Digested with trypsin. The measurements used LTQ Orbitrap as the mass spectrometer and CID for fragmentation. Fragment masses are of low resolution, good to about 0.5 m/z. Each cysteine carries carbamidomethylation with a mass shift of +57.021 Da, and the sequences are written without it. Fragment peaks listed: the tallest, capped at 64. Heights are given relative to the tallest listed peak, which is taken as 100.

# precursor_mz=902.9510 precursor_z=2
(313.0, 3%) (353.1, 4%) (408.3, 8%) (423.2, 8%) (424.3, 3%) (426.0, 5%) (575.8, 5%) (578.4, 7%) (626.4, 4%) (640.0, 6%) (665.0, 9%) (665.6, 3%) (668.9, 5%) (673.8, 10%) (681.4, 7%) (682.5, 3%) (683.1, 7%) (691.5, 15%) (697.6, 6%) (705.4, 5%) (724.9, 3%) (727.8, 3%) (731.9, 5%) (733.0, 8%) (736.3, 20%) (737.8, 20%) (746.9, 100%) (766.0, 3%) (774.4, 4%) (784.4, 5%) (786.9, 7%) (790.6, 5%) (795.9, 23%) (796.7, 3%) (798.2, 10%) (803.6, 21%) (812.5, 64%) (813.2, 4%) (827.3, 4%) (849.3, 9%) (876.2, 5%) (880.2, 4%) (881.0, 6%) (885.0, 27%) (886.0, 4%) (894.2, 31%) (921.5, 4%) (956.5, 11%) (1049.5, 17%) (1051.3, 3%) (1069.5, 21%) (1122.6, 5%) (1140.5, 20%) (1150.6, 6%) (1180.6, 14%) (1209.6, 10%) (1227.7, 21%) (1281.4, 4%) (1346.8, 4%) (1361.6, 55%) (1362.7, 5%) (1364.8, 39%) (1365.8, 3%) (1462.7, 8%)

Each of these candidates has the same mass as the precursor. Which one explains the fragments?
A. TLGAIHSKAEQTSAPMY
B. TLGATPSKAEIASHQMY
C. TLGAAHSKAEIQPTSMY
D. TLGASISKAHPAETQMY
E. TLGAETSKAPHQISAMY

TLGATPSKAEIASHQMY, labeled B. Number of matched b and y ions: 7 for A, 20 for B, 7 for C, 8 for D and 8 for E.

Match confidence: firm
Assigned peaks: 313.0 -> y(2), 423.2 -> y(3)-H2O, 578.4 -> y(4), 665.0 -> y(5), 681.4 -> y(12)++, 731.9 -> y(13)++, 736.3 -> y(6), 746.9 -> b(15)++, 795.9 -> y(15)++, 812.5 -> b(16)++, 827.3 -> b(9), 849.3 -> y(7), 894.2 -> prec-H2O++, 956.5 -> b(10), 1049.5 -> y(9), 1069.5 -> b(11), 1122.6 -> b(12)-H2O, 1140.5 -> b(12), 1209.6 -> b(13)-H2O, 1227.7 -> b(13), 1346.8 -> b(14)-H2O, 1361.6 -> y(12), 1362.7 -> y(12) iso1, 1364.8 -> b(14), 1365.8 -> b(14) iso1, 1462.7 -> y(13)